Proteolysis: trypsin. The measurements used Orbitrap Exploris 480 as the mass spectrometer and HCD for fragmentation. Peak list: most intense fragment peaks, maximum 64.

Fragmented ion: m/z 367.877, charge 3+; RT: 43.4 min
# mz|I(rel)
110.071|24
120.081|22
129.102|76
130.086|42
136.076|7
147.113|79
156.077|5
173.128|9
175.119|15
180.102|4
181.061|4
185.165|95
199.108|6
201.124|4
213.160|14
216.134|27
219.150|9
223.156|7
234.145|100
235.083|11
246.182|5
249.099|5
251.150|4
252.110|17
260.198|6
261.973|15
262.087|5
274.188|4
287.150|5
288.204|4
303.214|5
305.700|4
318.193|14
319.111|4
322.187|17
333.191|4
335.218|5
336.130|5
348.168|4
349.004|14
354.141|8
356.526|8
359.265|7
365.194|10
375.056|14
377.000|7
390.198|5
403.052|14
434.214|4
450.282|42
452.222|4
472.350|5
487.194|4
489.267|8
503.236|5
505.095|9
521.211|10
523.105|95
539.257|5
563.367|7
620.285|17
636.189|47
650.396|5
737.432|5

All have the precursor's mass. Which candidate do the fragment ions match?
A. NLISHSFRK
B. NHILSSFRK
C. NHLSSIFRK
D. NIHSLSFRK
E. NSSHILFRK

The answer is C.

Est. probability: 99%
Labelled peaks:
110.071 imm(H)
120.081 imm(F)
129.102 y1-H2O
130.086 y1-NH3
147.113 y1
235.083 b2-NH3
252.110 b2
303.214 y2
348.168 b3-NH3
365.194 b3
434.214 b4-H2O
450.282 y3
452.222 b4
539.257 b5
563.367 y4
650.396 y5
737.432 y6